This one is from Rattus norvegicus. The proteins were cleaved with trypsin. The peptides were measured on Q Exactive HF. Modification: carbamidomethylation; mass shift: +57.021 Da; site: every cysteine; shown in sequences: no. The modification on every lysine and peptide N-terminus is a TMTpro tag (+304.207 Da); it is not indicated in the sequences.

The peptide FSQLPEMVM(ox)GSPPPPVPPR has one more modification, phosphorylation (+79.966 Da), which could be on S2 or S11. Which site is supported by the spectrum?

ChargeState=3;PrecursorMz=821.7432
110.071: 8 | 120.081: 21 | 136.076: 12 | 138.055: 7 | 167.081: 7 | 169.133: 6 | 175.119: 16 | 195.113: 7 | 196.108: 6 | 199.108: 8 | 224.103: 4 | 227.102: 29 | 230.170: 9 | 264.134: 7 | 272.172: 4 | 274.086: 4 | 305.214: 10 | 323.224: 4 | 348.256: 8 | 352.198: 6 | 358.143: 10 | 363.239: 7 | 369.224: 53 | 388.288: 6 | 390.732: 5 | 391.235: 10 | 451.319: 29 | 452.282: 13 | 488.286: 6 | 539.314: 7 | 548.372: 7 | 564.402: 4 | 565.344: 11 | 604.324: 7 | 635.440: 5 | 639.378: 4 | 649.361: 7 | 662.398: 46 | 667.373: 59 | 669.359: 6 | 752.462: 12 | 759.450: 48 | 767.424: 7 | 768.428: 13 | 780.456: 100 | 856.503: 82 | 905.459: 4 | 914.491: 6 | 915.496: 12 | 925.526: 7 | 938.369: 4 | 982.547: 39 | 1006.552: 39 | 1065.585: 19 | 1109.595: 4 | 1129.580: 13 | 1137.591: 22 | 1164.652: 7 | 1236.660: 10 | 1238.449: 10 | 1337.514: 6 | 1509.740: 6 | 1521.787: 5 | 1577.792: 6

The site of modification is S11; the peptide is FSQLPEMVM(ox)GS(ph)PPPPVPPR. What is seen for b3 at 667.373, b4 at 780.456 and b6 at 1006.552 fits S11 and does not fit S2.

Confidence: confident
Annotation: {"120.081": "F immonium", "175.119": "y1", "195.113": "internal PP", "199.108": "internal PE-CO", "227.102": "internal PE", "272.172": "y2", "305.214": "intact tag", "352.198": "y3-NH3", "358.143": "internal PEM", "369.224": "y3", "391.235": "internal PPPV", "452.282": "b1", "488.286": "internal PPPPV", "539.314": "b2", "565.344": "y5", "639.378": "a3", "649.361": "b3-H2O", "662.398": "y6", "667.373": "b3", "752.462": "a4", "759.450": "y7", "780.456": "b4", "856.503": "y8", "925.526": "y9-H3PO4", "982.547": "y10-H3PO4", "1006.552": "b6", "1109.595": "a7", "1129.580": "y11-H3PO4", "1137.591": "b7", "1236.660": "b8", "1509.740": "b11-H3PO4"}